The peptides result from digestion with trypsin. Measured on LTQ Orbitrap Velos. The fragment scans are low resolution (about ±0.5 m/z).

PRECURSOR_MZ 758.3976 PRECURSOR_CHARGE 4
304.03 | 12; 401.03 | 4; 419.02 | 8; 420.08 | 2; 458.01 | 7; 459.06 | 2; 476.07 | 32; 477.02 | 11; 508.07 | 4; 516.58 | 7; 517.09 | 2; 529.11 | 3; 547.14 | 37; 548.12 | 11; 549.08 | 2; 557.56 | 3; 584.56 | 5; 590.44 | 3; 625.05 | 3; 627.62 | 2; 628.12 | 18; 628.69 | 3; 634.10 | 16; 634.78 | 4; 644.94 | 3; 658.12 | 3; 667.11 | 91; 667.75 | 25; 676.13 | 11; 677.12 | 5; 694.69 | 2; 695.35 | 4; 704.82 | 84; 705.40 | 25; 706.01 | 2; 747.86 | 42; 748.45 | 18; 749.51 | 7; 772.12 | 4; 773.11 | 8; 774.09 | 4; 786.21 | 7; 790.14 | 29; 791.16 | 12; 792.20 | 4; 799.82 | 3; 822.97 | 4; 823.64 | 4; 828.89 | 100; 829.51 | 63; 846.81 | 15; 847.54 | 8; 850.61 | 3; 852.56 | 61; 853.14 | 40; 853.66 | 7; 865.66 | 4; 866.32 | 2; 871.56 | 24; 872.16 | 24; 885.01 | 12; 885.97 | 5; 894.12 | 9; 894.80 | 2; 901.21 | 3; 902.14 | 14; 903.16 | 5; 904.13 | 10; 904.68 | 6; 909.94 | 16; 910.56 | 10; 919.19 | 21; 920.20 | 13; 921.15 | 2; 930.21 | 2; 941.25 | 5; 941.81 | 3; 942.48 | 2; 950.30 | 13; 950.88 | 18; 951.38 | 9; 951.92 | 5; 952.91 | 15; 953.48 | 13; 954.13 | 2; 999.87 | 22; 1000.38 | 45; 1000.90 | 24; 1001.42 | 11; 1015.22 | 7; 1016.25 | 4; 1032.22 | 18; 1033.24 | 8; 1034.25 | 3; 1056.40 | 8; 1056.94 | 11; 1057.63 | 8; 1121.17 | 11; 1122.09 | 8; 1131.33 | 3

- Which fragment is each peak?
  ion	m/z
y2	304.03
y3	419.02
y3 13C	420.08
y4-H2O	458.01
y4	476.07
y4 13C	477.02
y5-H2O	529.11
y5	547.14
y5 13C	548.12
y6-H2O	658.12
b18³⁺	667.11
y6	676.13
y6 13C	677.12
b19³⁺	704.82
b20³⁺	747.86
y7-H2O	772.12
y7	790.14
y7 13C	791.16
b14²⁺	799.82
b22³⁺	828.89
b23³⁺	852.56
y16²⁺	872.16
b16-H2O²⁺	885.01
b16²⁺	894.12
y8-H2O	901.21
b25³⁺	909.94
y8	919.19
y8 13C	920.20
b17²⁺	950.88
b18²⁺	1000.38
y9	1032.22
y9 13C	1033.24
b19²⁺	1056.94
b20²⁺	1121.17
y10	1131.33

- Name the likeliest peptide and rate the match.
  1) ILQMSLDHHIVTPLTSLVIENEAGDER (prob. 0.99)